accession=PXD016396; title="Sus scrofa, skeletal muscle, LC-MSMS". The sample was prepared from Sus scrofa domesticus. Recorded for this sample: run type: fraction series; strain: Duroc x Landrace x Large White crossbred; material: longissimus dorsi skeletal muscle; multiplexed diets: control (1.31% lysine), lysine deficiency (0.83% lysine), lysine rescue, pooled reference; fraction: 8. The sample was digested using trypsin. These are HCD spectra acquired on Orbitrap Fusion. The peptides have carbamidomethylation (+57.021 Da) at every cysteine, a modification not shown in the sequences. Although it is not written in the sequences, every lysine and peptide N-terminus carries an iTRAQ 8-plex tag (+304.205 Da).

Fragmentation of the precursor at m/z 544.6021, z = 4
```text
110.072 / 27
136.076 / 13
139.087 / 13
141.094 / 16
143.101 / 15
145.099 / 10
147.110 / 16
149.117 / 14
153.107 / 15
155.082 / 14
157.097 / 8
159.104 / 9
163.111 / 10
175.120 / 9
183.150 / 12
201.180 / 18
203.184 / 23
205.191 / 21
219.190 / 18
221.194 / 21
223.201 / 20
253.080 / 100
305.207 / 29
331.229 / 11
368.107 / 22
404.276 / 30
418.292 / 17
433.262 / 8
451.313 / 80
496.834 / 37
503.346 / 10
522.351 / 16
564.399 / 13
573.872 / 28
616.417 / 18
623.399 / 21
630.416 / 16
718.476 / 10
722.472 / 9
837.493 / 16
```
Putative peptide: VVGKPGIPTGPIK
ID confidence: firm
Other candidates: nothing close
Elemental formula: C80[13C]21H175N24[15N]3O24 | Theoretical neutral mass: 2174.3919 Da | Share of listed intensity explained: 29% | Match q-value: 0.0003 | Precursor neutral mass: 2174.379 Da | Order not fixed by the main ion series: G3-K4, P5-G6, P8-T9
Fragment ions:
ion	m/z
y3^2	331.229
b1	404.276
y1	451.313
b4^2	496.834
b2	503.346
y2	564.399
b6^2	573.872
b7^2	630.416
y4	718.476